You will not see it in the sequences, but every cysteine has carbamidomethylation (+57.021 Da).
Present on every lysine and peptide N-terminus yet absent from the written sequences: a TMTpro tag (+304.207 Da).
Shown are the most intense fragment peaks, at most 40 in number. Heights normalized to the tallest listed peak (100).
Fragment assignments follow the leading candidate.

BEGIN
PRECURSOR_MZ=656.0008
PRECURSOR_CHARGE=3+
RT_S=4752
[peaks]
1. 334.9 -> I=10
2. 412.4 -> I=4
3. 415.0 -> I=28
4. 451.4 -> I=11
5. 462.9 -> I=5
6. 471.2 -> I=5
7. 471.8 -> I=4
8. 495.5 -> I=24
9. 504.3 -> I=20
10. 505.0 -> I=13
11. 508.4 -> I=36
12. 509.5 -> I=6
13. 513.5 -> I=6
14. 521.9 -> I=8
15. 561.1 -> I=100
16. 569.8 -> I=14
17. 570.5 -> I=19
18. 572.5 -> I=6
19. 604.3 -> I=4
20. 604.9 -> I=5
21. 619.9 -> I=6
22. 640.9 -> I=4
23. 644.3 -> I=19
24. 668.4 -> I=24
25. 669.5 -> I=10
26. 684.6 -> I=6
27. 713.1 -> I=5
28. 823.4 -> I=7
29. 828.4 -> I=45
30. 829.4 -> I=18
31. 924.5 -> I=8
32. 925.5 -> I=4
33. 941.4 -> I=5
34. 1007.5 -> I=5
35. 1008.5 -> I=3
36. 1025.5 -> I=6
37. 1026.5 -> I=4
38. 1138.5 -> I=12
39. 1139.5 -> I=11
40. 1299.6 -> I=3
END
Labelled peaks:
334.9 → y3²⁺
415.0 → y4²⁺
451.4 → y1
471.2 → y5²⁺
504.3 → b6-H2O²⁺
508.4 → y2
509.5 → y2 iso1
521.9 → y6²⁺
561.1 → b7-H2O²⁺
569.8 → b7²⁺
572.5 → y7²⁺
619.9 → y8-H2O²⁺
640.9 → b8-H2O²⁺
668.4 → y3
669.5 → y3 iso1
823.4 → b4
828.4 → y4
829.4 → y4 iso1
924.5 → b5
925.5 → b5 iso1
941.4 → y5
1007.5 → b6-H2O
1025.5 → b6
1026.5 → b6 iso1
1138.5 → b7
1139.5 → b7 iso1
Potential peptides:
1. NCMLTTLCCGK (confidence 0.99)
Chemical formula: C68[13C]14H142N18[15N]4O24S4 | Calculated monoisotopic mass: 1964.9801 Da | Backbone bonds with an ion: 7 of 10 | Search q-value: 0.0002 | Protein: Rhodopsin (Rho, P15409) | Position in protein: 315-325 | Protein's organism: Mus musculus | Precursor neutral mass: 1964.981 Da | Order not fixed by the main ion series: N1-L4

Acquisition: Sample species: Mus musculus. Sample details: material: retina; mixed conditions: nine mouse strains at 4, 12 and 18 months, both sexes, plus pooled carrier channel. Enzyme: trypsin. Instrument used: Orbitrap Eclipse. Fragmentation used: CID. Expect fragment mass errors of up to 0.5 m/z.